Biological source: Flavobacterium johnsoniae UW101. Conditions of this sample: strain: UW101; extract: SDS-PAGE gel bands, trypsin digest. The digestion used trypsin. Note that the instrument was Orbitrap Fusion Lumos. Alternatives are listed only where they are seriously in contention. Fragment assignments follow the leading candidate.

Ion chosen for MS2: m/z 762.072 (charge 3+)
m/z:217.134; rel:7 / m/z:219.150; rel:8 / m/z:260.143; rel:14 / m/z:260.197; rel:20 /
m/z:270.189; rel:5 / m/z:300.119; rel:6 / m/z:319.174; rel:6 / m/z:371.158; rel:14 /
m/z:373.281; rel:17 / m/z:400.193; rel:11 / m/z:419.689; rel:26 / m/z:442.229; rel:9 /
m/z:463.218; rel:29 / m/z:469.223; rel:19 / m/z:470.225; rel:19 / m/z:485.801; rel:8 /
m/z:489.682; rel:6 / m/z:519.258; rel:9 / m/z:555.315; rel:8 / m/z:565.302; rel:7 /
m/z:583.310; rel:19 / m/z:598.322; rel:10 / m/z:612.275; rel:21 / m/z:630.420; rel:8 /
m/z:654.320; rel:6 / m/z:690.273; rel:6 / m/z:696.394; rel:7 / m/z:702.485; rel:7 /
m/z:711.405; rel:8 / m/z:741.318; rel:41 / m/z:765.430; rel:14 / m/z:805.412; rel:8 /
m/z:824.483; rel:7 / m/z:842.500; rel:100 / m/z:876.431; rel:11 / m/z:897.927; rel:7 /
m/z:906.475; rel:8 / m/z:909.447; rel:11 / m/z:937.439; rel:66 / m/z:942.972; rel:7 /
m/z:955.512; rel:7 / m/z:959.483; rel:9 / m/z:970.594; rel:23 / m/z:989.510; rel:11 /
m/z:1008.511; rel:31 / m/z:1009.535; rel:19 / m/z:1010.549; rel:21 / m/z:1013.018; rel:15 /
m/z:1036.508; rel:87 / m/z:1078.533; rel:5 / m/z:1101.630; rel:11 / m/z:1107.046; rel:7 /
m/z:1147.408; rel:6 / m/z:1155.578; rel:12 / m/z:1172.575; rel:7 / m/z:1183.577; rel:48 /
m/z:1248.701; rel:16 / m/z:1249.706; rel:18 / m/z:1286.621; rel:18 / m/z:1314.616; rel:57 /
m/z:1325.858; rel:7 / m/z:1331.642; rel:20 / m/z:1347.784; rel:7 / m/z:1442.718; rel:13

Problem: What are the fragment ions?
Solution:
m/z 260.143: internal-MK
m/z 260.197: y(2)
m/z 300.119: internal-PDS
m/z 371.158: internal-PDSA
m/z 373.281: y(3)
m/z 400.193: b(3)
m/z 419.689: b(7)(2+)
m/z 469.223: b(8)(2+)
m/z 470.225: internal-PDSAV
m/z 485.801: y(9)(2+)
m/z 583.310: internal-PDSAVL
m/z 612.275: b(5)
m/z 630.420: y(6)
m/z 741.318: b(6)
m/z 824.483: y(8)-H2O
m/z 842.500: y(8)
m/z 897.927: b(16)-H2O(2+)
m/z 909.447: a(8)
m/z 937.439: b(8)
m/z 970.594: y(9)
m/z 1008.511: a(9)
m/z 1013.018: b(18)(2+)
m/z 1036.508: b(9)
m/z 1101.630: y(10)
m/z 1155.578: a(10)
m/z 1183.577: b(10)
m/z 1248.701: y(11)
m/z 1249.706: y(11)+i
m/z 1286.621: a(11)
m/z 1314.616: b(11)
m/z 1347.784: y(12)
m/z 1442.718: b(12)

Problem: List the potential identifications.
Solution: {"NERPDEPVVFMKPDSAVLLK": "very high, 99%"}

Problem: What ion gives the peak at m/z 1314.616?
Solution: You are looking at b(11) at m/z 1314.616, which corresponds to the first 11 residues (NERPDEPVVFM), charge 1+.